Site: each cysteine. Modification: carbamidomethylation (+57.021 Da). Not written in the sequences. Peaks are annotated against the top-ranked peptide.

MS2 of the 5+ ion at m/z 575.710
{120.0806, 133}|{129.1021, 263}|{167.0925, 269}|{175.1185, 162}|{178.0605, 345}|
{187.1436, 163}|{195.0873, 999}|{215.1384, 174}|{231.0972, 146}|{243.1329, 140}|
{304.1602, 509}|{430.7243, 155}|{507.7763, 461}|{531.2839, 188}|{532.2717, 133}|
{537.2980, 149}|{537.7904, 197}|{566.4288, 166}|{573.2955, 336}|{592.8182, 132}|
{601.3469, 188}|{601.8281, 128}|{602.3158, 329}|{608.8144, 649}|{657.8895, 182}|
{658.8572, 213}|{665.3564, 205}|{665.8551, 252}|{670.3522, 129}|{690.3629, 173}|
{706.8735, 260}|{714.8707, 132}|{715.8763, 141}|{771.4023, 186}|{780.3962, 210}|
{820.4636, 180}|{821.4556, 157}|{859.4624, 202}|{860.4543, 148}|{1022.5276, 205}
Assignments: 175.1185 is y1; 304.1602 is y2; 531.2839 is y4; 859.4624 is y7; 537.2980 is y9 2+; 195.0873 is b2; 507.7763 is b9 2+; 573.2955 is b10 2+; 608.8144 is b11 2+; 665.3564 is b12 2+; 715.8763 is b13 2+; 780.3962 is b14 2+; 771.4023 is y6-NH3; 592.8182 is y10-H2O 2+; 706.8735 is b13-H2O 2+; 167.0925 is a2; 187.1436 is int(LT-CO); 215.1384 is int(LT); 231.0972 is int(TE); 243.1329 is int(EL); 665.8551 is b12 2+ M+1
Candidates:
1. GHPDRLPLQMALTELETLAEKLNER - 0.99
PTMs: none
Elemental formula: C124H208N36O40S
Theoretical neutral mass: 2873.5069 Da
Share of listed intensity explained: 63%
Backbone bonds with an ion: 12 of 24
Protein's organism: Homo sapiens

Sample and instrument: Material from Homo sapiens was analysed. Cleavage enzyme: trypsin. The method of fragmentation was HCD.